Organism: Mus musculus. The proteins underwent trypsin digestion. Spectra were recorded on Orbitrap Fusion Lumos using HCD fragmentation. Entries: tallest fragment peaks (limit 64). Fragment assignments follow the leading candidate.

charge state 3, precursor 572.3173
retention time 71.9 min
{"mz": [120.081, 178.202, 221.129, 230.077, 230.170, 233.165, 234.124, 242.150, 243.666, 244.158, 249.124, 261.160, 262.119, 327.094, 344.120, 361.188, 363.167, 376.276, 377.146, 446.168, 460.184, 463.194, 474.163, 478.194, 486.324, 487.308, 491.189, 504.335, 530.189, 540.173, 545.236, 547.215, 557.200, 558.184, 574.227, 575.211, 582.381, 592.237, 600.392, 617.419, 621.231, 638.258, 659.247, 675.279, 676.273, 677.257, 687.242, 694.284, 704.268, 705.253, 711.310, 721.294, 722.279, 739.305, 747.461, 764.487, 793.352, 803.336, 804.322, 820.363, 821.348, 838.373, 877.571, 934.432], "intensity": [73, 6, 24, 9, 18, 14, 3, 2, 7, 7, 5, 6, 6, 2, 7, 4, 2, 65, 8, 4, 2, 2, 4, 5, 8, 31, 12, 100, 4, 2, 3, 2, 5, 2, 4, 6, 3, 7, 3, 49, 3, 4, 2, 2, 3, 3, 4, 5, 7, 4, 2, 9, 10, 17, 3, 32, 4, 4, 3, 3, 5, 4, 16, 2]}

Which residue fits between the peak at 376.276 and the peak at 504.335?
The gap equals 128.059 and corresponds to glutamine (Q), which has a residue mass of 128.059.

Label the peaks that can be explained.
y1 +K(+229.16) = 376.276 | y2 +Q = 504.335 | y3 +L = 617.419 | y4 +F = 764.487 | y5 +L = 877.571 | b2 +TF = 249.124 | b3 +N = 363.167 | b4 +D = 478.194 | b5 +N = 592.237 | b6 +F = 739.305 | b7 +V = 838.373 | y2-H2O = 486.324 | y2-NH3 = 487.308 | y2-NH3^2 = 244.158 | y3-NH3 = 600.392 | y4-NH3 = 747.461 | b4-H2O = 460.184 | b5-H2O = 574.227 | b5-NH3 = 575.211 | b6-H2O = 721.294 | b6-NH3 = 722.279 | b7-H2O = 820.363 | b7-NH3 = 821.348 | b8-NH3 = 934.432 | a2 = 221.129 | a6 = 711.310 | internal ND = 230.077 | internal LF-CO = 233.165 | internal FN-CO = 234.124 | internal LQ = 242.150 | internal LF = 261.160 | internal FN = 262.119 | internal NDN = 344.120 | internal NFV = 361.188 | internal FND = 377.146 | internal FNDN = 491.189 | imm. F = 120.081 | tag ion = 230.170

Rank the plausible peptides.
TFNDNFVLFLQK(+229.16)
Confidence in the match: 99%

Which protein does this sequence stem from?
Cytochrome P450 1A2 (Cyp1a2, P00186), residues 254 to 265.

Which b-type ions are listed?
b2, b3, b4, b5, b6 and b7.

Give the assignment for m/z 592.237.
m/z 592.237 = b5; the first 5 residues (TFNDN), charge 1+.